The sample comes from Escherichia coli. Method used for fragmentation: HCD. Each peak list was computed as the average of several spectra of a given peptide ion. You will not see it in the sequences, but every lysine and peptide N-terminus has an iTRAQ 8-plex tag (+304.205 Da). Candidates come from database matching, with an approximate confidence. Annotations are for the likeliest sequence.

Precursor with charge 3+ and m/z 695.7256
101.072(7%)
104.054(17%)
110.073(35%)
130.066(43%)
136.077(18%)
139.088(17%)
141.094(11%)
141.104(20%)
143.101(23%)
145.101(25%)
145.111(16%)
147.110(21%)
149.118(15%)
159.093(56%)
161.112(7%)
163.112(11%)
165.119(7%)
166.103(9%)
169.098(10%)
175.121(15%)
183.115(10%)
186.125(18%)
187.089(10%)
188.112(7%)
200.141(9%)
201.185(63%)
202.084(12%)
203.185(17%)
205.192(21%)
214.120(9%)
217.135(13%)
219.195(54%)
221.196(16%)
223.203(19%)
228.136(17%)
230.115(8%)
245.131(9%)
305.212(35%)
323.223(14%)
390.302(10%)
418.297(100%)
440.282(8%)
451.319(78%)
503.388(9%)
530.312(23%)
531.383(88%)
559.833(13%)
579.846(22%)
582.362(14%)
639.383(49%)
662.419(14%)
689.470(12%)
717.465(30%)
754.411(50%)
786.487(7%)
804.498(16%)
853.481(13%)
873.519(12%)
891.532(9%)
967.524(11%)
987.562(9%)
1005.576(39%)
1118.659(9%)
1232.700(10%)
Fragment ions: {"y1+ +K": 451.319, "y2+ +M": 582.362, "y3+ +G": 639.383, "y4+ +D": 754.411, "y5+ +V": 853.481, "y6+ +N": 967.524, "b1+ +L": 418.297, "b2+ +L": 531.383, "b3+ +W": 717.465, "b4+ +S": 804.498, "b5+ +S": 891.532, "b6+ +N": 1005.576, "b7+ +L": 1118.659, "b8+ +N": 1232.700, "b4-H2O+": 786.487, "b5-H2O+": 873.519, "b6-H2O+": 987.562, "a1+": 390.302, "a2+": 503.388, "a3+": 689.470, "NV-CO internal": 186.125, "NL-CO internal": 200.141, "SN internal": 202.084, "NV internal": 214.120, "NL internal": 228.136, "imm. M": 104.054, "imm. W": 159.093, "tag ion": 305.212}
Assignment: LLWSSNLNVDGMK (99%)
Formula: C79[13C]14H153N23[15N]2O26S
Monoisotopic mass: 2084.1550 Da
Bonds covered: 12 of 12
Species: Escherichia coli
Residues the ladder does not order: none